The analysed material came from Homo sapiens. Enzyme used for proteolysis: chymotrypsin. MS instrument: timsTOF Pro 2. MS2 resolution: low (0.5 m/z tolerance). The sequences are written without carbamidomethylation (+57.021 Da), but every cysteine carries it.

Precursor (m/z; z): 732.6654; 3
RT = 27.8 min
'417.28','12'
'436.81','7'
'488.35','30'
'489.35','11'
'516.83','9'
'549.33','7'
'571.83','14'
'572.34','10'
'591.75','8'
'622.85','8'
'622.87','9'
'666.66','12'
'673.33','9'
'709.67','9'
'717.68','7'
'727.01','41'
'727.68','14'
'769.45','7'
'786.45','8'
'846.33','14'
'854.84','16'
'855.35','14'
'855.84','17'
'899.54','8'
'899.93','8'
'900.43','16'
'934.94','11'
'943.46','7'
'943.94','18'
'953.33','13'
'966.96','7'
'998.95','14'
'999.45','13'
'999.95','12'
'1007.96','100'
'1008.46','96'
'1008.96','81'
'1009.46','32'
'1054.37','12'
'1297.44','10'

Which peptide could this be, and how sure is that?
VKLFPNSLDQTDMHGDSEY (99%)

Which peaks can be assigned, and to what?
953.33 (y8), 1054.37 (y9 +T), 591.75 (y10^2 +Q), 1297.44 (y11 +D), 854.84 (y15^2), 488.35 (b4), 786.45 (b7 +PNS), 899.54 (b8 +L), 571.83 (b10^2 +DQ), 899.93 (b16^2), 943.94 (b17^2 +S), 1007.96 (b18^2 +E), 769.45 (b7-NH3), 998.95 (b18-H2O^2), 727.01 (p-H2O^3), 489.35 (b4 M+1)

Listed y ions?
y8, y9, y10, y11 and y15.

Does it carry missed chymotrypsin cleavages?
Missed sites: 2, after L3 and L8.

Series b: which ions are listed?
b4, b7, b8, b10, b16, b17 and b18.

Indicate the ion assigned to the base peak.
You are looking at b18^2 at m/z 1007.96, which corresponds to the first 18 residues (VKLFPNSLDQTDMHGDSE), charge 2+.